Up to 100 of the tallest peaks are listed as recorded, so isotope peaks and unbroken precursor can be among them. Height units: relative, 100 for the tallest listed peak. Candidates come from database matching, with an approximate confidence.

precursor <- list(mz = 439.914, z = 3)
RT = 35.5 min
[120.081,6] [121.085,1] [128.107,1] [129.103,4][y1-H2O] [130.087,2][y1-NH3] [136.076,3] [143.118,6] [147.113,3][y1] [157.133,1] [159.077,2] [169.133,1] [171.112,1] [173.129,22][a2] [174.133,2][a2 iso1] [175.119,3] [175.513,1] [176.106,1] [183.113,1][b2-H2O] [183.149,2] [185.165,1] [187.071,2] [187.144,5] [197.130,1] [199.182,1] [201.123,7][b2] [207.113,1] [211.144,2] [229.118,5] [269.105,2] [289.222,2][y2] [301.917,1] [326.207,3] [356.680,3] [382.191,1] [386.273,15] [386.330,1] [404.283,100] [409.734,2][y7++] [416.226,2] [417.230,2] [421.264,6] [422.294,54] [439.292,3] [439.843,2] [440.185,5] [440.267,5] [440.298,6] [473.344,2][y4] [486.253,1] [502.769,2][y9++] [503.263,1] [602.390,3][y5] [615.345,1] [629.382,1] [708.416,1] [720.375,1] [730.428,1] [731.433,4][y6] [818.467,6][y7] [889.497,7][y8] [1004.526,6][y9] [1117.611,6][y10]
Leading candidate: SLLDASEEAIK(me)K
Confidence: probable, 90%
PTMs: methylation on K11 | Elemental formula: C57H100N14O21 | Calculated monoisotopic mass: 1316.7187 Da | Share of listed intensity explained: 23% | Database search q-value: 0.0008 | Protein's organism: Homo sapiens | Stretches of unproven order: S1-L2, A9-I10

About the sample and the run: The biological source of the sample is Homo sapiens. Sample conditions: material: laser-microdissected glomeruli (FFPE kidney biopsy). Peptides were generated by digestion with trypsin.